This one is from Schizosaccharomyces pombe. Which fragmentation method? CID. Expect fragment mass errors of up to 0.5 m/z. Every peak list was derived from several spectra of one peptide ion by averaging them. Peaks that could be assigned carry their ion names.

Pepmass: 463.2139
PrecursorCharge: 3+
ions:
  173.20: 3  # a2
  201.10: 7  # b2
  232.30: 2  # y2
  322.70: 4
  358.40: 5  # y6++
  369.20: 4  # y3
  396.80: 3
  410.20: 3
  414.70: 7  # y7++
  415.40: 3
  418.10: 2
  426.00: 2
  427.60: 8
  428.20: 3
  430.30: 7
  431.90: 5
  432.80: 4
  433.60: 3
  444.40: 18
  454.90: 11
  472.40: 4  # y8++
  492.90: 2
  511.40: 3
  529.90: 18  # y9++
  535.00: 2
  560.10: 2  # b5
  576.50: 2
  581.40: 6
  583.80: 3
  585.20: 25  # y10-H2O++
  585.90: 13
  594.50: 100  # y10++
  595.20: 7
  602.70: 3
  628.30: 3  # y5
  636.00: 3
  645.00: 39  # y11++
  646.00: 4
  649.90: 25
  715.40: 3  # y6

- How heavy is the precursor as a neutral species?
  1386.620 Da, the result of (m/z minus 1.00728) times 3.

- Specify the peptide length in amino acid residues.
  Its length is 12 residues.

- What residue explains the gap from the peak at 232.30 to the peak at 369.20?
  gap=136.90; residue=histidine (H); residue mass=137.06

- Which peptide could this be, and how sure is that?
  VTEDDLSC[+57.0215]VHGR 0.99

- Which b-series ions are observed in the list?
  b2 and b5.

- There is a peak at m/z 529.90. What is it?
  The signal at m/z 529.90 is annotated y9++: the last 9 residues (DDLSCVHGR), charge 2+.